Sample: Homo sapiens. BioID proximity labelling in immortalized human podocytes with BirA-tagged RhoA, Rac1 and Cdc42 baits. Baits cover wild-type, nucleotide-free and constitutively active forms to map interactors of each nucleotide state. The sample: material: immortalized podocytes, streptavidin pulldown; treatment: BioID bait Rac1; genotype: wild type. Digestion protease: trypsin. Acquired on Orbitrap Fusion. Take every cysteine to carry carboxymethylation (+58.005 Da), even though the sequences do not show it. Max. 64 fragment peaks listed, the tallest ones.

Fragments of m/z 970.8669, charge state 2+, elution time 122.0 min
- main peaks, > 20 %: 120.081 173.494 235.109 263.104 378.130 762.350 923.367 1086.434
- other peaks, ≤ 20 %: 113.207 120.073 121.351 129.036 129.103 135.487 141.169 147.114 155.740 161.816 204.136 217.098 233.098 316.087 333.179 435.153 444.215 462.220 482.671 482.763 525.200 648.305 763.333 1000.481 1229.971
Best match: FDFDDGGTYCGGWEEGK
Confidence: 99%
Lower-ranked matches: none found
Precursor error: -0.7 ppm
Matched intensity: 62%
Cleavages seen: 10 of 16
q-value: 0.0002
Source protein: Junctophilin-1 (JPH1, Q9HDC5)
Organism: Homo sapiens
Measured neutral mass: 1939.719 Da
Peak annotations: 120.081 is Imm-F; 129.103 is y1-H2O; 147.114 is y1; 204.136 is y2; 235.109 is a2; 263.104 is b2; 333.179 is y3; 378.130 is int. DFD; 435.153 is int. FDDG; 444.215 is y4-H2O; 462.220 is y4; 525.200 is b4; 648.305 is y5; 762.350 is y7; 923.367 is y8; 1086.434 is y9